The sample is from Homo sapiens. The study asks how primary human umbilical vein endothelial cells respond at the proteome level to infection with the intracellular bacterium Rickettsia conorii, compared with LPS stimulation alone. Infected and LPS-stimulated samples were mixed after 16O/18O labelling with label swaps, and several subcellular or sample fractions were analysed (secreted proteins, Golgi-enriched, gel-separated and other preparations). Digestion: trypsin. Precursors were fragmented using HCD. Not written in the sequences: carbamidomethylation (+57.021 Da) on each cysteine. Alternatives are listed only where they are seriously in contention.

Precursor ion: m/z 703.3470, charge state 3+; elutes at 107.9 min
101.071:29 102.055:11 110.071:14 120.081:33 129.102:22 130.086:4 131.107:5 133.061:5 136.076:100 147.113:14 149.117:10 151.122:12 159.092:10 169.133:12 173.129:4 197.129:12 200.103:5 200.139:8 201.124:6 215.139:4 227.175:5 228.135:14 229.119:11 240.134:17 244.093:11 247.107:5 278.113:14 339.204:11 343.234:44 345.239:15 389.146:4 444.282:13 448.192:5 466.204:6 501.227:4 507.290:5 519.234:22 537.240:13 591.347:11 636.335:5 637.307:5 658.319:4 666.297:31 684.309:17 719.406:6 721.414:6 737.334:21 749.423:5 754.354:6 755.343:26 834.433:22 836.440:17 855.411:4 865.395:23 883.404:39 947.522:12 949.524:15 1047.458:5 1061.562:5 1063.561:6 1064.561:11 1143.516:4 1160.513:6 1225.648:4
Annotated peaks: {"y1 +K": 147.11, "y3 +PV": 343.23, "y4 +T": 444.28, "y5 +F": 591.35, "y6 +Q": 719.41, "y7 +D": 834.43, "y8 +L": 947.52, "y9 +N": 1061.56, "b5": 466.20, "b6 +A": 537.24, "b7 +F": 684.31, "b8 +A": 755.34, "b9 +Q": 883.40, "b11 +YN": 1160.51, "b12 2+ +L": 637.31, "y1-H2O": 129.10, "y1-NH3": 130.09, "b5-H2O": 448.19, "b6-H2O": 519.23, "b7-H2O": 666.30, "b8-H2O": 737.33, "b9-H2O": 865.40, "a1": 102.06, "a9": 855.41, "int(PV-CO)": 169.13, "int(PV)": 197.13, "int(AQ)": 200.10, "int(NL-CO)": 200.14, "int(LD-CO)": 201.12, "int(NL)": 228.14, "int(LD)": 229.12, "int(DQ)": 244.09, "int(YN)": 278.11, "Q immonium": 101.07, "H immonium": 110.07, "F immonium": 120.08, "Y immonium": 136.08}
Peptide call: EGAAHAFAQYNLDQFTPVK as its M+1 isotope
Confidence: probable
Other candidates: none found
Modifications: none
Formula: C96H139N25O29
Observed mass: 2107.019 Da (M+1 peak)
Residues the ladder does not order: E1-H5, P17-V18